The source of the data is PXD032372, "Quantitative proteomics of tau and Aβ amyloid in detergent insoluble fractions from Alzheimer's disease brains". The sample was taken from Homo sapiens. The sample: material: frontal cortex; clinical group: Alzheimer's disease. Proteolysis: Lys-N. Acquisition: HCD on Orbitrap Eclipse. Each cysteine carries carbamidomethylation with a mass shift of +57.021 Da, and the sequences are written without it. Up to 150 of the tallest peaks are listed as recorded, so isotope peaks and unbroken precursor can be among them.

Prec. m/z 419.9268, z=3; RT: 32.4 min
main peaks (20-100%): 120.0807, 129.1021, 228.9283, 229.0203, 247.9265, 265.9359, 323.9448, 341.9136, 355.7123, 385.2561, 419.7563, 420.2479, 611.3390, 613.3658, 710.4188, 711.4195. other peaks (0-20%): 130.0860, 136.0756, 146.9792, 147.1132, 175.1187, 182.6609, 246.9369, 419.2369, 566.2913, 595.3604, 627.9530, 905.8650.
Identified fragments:
385.2561  y3 +LRP
613.3658  y5 +LD
710.4188  y6 +P
355.7123  y6 2+
129.1021  b2 2+ +KK
595.3604  y5-H2O
136.0756  imm. Y
711.4195  y6 iso1
Proposed sequence: KKYKPLDLRP (90%)
Elemental formula: C59H100N16O14 | Precursor mass error: -1.5 ppm | Protein match: Large ribosomal subunit protein uL29 (RPL35, P42766) | Position in protein: 76-85 | Protein's organism: Homo sapiens | Neutral mass: 1256.759 Da | Residues the ladder does not order: Y3-K4, L6-D7, L8-P10